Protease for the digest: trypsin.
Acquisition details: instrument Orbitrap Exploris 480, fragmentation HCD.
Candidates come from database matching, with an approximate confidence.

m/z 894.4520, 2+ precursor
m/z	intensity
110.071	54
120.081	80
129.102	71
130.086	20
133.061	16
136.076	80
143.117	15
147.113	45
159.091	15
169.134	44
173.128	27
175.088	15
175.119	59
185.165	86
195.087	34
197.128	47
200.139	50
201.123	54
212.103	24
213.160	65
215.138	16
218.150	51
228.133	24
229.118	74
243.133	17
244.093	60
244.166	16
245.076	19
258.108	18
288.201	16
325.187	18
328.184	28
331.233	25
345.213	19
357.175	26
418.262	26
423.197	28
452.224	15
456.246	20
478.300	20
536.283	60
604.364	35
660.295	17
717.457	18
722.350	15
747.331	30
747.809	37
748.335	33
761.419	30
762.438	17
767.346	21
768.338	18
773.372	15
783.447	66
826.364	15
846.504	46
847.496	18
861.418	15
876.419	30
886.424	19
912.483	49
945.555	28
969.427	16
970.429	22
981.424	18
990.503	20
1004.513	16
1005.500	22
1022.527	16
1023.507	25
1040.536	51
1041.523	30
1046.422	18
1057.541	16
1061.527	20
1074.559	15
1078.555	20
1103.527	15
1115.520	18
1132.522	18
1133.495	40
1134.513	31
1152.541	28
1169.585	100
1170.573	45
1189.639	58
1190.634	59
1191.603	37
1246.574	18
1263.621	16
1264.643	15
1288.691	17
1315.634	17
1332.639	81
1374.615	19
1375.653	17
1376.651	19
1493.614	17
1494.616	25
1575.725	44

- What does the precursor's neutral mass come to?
  Neutral mass = 2 × (m/z − 1.00728) = 1786.889 Da.

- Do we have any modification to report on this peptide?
  Nope.

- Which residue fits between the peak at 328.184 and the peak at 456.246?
  The peaks are 128.062 apart, matching glutamine (Q) with residue mass 128.059.

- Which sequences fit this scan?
  1) VLDQYEQEGFTFLAK (confidence 99%)

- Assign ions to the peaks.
  y10 1169.585
a2 185.165
y11 1332.639
Imm-F 120.081
Imm-Y 136.076
y1-H2O 129.102
y7 783.447
b2 213.160
y2-NH3 201.123
y2 218.150
y9 1040.536
y2-H2O 200.139
y8 912.483
y1 147.113
y13 1575.725
b7 876.419
y10-NH3 1152.541
b3 328.184
LDQ internal 357.175
y9-NH3 1023.507
y3 331.233
y4 478.300
b4 456.246
y1-NH3 130.086
y11-NH3 1315.634
y9-H2O 1022.527
y12-NH3 2+ 722.350